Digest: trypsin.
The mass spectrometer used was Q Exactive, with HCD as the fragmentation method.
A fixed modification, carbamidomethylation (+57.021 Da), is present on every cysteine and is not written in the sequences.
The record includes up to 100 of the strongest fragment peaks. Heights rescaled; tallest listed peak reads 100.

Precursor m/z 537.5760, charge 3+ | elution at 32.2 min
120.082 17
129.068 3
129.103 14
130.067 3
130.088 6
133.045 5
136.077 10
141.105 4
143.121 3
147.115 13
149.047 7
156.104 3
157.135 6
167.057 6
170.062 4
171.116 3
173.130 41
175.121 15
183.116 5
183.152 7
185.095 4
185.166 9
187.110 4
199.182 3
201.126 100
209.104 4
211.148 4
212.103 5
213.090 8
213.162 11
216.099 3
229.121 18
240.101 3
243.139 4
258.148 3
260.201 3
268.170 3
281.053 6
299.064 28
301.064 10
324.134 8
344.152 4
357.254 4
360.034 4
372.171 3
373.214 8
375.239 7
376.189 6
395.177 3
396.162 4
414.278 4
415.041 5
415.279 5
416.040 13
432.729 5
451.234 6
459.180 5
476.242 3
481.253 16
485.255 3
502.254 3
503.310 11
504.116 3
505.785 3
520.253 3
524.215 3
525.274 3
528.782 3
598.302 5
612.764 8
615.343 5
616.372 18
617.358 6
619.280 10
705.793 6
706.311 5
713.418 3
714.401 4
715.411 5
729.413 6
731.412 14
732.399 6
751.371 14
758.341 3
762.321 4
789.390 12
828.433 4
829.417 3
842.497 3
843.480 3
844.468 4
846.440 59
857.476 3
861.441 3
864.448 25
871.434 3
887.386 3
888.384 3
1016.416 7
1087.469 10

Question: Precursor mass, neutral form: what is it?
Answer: That works out to 1609.706 Da: (m/z − 1.00728) × 3.

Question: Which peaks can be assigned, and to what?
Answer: y_1 = 175.121; y_3 = 451.234; y_4 = 598.302; y_5 = 758.341; y_6 = 887.386; y_7 = 1016.416; y_8 = 1087.469; y_9(2+) = 612.764; y_11(2+) = 705.793; y_12(2+) = 762.321; b_2 = 201.126; b_2-18 = 183.116; b_7-18 = 706.311; a_2 = 173.130; int(DAH) = 324.134; Imm-F = 120.082; Imm-C(cam) = 133.045; y_6 M+1 = 888.384

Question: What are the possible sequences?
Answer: SIDAHAEECFFER (prob. 0.99)

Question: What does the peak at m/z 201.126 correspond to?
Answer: m/z 201.126 is assigned as b_2, that is, the first 2 residues (SI), charge 1+.

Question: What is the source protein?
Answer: Transmembrane emp24 domain-containing protein 2 (TMED2, Q15363), residues 24 to 36.

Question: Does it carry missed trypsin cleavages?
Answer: None present.

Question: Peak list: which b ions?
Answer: b2.